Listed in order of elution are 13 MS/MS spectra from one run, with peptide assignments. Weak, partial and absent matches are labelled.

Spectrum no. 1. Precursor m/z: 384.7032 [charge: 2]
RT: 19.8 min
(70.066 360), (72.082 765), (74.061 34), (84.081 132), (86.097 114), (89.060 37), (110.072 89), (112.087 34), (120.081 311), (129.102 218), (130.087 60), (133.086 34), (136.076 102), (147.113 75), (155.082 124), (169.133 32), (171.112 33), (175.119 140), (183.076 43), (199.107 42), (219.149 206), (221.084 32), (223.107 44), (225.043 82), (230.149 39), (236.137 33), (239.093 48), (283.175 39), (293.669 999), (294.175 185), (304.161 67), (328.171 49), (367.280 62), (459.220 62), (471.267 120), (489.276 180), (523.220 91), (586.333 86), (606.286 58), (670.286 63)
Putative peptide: no reliable match

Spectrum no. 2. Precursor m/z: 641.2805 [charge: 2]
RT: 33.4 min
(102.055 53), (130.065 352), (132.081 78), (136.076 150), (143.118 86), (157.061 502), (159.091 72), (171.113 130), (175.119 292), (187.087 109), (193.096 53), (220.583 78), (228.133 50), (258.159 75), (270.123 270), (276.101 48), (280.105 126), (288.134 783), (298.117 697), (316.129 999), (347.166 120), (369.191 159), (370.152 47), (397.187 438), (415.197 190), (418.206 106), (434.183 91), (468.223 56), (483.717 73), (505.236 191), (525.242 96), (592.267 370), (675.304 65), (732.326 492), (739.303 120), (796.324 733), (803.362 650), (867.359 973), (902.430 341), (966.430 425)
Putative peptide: no confident match

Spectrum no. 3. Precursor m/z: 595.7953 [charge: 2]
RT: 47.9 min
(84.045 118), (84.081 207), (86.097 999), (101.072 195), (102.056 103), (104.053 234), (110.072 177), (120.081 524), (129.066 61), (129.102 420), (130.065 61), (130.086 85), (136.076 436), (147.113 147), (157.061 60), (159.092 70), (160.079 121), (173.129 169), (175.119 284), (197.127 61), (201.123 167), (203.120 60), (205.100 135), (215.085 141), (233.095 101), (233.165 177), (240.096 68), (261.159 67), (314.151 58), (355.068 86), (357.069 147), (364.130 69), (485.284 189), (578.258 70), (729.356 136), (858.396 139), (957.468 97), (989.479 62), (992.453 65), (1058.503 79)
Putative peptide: not identified

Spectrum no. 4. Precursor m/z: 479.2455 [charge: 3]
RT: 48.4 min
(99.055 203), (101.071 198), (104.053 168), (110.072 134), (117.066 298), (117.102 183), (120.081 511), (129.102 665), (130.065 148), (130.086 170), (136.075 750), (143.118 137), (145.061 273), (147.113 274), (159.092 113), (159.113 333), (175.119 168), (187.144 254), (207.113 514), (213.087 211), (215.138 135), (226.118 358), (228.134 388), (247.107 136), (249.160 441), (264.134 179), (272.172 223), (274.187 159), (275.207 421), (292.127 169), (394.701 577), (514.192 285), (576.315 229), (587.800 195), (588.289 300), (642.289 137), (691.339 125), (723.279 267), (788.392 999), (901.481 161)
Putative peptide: no peptide assigned

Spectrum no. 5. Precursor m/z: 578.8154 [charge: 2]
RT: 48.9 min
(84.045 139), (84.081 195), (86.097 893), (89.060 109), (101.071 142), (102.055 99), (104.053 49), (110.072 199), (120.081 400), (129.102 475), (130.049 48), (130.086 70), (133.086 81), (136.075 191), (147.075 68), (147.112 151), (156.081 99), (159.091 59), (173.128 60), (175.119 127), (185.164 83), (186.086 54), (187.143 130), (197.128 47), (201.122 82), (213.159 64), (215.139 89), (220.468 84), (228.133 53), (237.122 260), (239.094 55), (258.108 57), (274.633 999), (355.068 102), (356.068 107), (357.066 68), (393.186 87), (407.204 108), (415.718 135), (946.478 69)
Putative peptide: unidentified

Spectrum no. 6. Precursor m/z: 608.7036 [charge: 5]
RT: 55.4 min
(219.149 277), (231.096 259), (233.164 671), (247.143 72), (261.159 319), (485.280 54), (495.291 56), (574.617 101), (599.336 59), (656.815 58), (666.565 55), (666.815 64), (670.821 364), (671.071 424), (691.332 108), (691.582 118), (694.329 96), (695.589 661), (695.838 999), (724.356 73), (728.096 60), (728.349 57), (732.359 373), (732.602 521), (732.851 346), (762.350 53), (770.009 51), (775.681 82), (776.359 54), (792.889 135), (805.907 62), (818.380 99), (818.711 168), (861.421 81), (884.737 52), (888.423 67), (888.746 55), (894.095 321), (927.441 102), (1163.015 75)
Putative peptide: unknown

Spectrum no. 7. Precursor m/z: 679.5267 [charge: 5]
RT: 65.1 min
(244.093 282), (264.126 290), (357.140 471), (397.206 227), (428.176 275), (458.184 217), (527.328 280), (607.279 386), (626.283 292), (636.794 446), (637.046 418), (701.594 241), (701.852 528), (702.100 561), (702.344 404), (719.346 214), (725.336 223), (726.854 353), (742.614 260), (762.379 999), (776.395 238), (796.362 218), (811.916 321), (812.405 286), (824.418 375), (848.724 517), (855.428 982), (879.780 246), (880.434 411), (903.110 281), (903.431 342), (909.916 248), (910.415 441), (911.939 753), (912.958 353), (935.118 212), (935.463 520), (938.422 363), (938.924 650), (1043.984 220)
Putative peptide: no confident match

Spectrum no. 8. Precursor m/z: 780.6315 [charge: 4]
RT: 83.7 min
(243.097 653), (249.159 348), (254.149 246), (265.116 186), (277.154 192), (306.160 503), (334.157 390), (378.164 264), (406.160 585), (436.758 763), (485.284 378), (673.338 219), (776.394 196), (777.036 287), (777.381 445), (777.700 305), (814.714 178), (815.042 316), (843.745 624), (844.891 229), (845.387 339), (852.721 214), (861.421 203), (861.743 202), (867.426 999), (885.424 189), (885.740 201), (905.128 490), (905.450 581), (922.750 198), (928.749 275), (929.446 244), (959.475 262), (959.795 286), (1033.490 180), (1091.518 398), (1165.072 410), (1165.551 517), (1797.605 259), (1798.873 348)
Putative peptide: none found

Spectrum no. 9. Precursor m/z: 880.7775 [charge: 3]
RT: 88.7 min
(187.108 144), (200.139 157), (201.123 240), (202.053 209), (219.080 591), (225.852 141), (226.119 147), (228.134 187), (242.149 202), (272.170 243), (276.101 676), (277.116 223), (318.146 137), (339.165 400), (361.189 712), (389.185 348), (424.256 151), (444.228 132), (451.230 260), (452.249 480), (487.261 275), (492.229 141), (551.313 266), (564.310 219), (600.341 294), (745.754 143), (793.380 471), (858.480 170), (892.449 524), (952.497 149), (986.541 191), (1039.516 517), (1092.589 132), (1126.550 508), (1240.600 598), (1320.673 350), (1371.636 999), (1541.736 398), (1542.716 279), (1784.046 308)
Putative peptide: not identified

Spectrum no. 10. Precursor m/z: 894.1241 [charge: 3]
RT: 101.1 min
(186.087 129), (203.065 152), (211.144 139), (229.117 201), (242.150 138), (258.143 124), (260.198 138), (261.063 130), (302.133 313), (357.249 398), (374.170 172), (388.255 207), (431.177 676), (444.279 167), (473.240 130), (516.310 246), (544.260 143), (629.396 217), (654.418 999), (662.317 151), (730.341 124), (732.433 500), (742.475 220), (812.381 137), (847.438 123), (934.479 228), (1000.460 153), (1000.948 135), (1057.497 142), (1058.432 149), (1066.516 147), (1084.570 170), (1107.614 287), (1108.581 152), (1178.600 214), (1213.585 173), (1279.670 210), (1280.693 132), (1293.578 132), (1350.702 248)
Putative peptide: unidentified

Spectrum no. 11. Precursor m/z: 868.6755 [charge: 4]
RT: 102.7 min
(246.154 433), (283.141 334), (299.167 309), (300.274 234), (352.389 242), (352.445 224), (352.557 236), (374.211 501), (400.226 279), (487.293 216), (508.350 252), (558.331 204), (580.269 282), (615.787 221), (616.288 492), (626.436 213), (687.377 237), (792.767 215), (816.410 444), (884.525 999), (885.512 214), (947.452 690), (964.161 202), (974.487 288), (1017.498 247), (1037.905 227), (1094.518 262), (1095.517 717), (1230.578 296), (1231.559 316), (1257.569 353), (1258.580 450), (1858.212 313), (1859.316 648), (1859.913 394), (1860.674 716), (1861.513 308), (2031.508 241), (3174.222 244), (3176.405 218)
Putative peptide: no peptide assigned

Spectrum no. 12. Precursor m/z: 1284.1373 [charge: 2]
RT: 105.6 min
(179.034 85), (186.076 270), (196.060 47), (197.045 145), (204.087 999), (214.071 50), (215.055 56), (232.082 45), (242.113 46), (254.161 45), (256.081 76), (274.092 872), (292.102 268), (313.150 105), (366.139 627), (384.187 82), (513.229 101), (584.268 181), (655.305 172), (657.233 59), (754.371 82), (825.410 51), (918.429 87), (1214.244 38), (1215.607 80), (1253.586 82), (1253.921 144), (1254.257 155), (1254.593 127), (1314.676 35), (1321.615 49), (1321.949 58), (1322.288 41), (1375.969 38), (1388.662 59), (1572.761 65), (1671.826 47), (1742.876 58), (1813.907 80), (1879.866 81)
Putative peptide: CKQSISDVPIFDLPQQLYSEEK
ID confidence: 0.45
Alternatives: FGPLKHM(ox)VKDSSTGQLWAYTER (confidence 0.05)
Ions assigned, assuming the first:
655.31 → y_5
1671.83 → b_15

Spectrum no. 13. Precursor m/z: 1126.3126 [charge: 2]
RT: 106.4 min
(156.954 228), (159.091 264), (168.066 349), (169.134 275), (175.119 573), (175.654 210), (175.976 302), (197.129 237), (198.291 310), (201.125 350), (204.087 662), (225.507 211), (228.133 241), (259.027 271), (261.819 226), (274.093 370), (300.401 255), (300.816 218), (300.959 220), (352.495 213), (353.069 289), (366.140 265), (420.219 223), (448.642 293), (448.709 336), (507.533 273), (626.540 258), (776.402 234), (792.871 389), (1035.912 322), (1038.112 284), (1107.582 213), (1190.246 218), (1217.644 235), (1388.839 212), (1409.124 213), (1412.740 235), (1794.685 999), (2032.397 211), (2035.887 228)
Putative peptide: unassigned

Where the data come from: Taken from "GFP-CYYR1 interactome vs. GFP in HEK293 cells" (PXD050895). The sample originates from Homo sapiens. Proteolysis was carried out with trypsin. Instrument and fragmentation method: Q Exactive HF-X, HCD.